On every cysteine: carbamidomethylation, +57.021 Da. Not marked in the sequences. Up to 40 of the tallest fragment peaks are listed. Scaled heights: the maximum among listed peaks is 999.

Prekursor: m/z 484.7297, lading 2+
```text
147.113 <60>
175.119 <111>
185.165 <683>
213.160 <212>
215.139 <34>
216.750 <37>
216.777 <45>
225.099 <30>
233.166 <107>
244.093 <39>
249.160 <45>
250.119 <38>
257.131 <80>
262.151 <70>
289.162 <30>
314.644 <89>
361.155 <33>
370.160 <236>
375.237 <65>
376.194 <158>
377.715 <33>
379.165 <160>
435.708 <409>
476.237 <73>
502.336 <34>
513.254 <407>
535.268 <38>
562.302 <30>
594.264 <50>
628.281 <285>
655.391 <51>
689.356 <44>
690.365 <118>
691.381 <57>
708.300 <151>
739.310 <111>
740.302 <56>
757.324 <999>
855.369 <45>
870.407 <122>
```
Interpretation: LFNGECTK, 0.90
Modified residues: only the fixed ones; Elemental formula: C41H65N11O14S; Calculated mass: 967.4433 Da; Intensity explained: 8%; Bonds covered: 4 of 7; Source protein: Sterol-C5-desaturase (SC5D, F6RLK2); Position in protein: 350-357; Protein's organism: Bos taurus; Residues whose order the peaks leave open: G4-T7
Fragment matches: 147.113 -> y1, 233.166 -> a2, 594.264 -> y5, 708.300 -> y6, 855.369 -> y7

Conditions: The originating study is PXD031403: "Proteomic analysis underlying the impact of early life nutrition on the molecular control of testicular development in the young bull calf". This one is from Bos taurus. Sample details: material: testes parenchyma. The proteins were cleaved with trypsin. Instrument: Q Exactive (fragmentation by HCD).